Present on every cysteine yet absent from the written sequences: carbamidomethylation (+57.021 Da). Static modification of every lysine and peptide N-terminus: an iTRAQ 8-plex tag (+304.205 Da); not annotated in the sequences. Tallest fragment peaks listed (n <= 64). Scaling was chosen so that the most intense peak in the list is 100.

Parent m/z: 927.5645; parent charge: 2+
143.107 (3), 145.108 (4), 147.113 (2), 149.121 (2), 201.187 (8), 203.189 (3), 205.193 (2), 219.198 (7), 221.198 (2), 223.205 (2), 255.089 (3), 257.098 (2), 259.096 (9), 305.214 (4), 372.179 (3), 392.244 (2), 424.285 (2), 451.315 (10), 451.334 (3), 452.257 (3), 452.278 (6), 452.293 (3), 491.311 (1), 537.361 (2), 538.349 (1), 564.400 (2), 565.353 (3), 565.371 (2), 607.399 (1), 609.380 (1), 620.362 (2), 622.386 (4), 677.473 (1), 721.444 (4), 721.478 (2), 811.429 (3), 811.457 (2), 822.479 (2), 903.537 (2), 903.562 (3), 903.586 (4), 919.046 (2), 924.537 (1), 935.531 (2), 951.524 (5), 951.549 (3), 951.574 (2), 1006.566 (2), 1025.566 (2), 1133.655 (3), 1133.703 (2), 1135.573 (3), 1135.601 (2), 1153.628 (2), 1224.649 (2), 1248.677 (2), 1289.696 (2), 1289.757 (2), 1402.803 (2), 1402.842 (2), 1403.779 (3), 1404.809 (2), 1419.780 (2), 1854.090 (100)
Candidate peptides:
1. FLGVTEPELLK, 0.99
Monoisotopic mass: 1853.1124 Da
Mass error: +1.1 ppm
Intensity explained: 20%
Cleavages seen: 8 of 10
Precursor neutral mass: 1853.114 Da
Labelled peaks:
143.107 3 ?
145.108 4 ?
147.113 2 ?
149.121 2 ?
201.187 8 ?
203.189 3 ?
205.193 2 ?
219.198 7 ?
221.198 2 ?
223.205 2 ?
255.089 3 ?
257.098 2 ?
259.096 9 ?
305.214 4 whole tag
372.179 3 ?
392.244 2 ?
424.285 2 a1
451.315 10 y1
451.334 3 ?
452.257 3 ?
452.278 6 b1
452.293 3 y5²⁺
491.311 1 ?
537.361 2 a2
538.349 1 ?
564.400 2 y2
565.353 3 ?
565.371 2 b2
607.399 1 ?
609.380 1 ?
620.362 2 ?
622.386 4 b3
677.473 1 y3
721.444 4 b4
721.478 2 ?
811.429 3 ?
811.457 2 ?
822.479 2 ?
903.537 2 ?
903.562 3 ?
903.586 4 y5
919.046 2 p-NH3²⁺
924.537 1 ?
935.531 2 ?
951.524 5 ?
951.549 3 b6
951.574 2 ?
1006.566 2 ?
1025.566 2 ?
1133.655 3 y7
1133.703 2 ?
1135.573 3 ?
1135.601 2 ?
1153.628 2 ?
1224.649 2 ?
1248.677 2 ?
1289.696 2 ?
1289.757 2 y9
1402.803 2 ?
1402.842 2 y10
1403.779 3 ?
1404.809 2 ?
1419.780 2 ?
1854.090 100 ?

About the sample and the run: Origin (species): Arachis hypogaea. Sample conditions: run type: fraction series; material: shell; extract: high-pH reversed-phase peptide fraction; itraq channels: mixed treatment conditions. enzyme=trypsin. Analysis was carried out on TripleTOF 5600.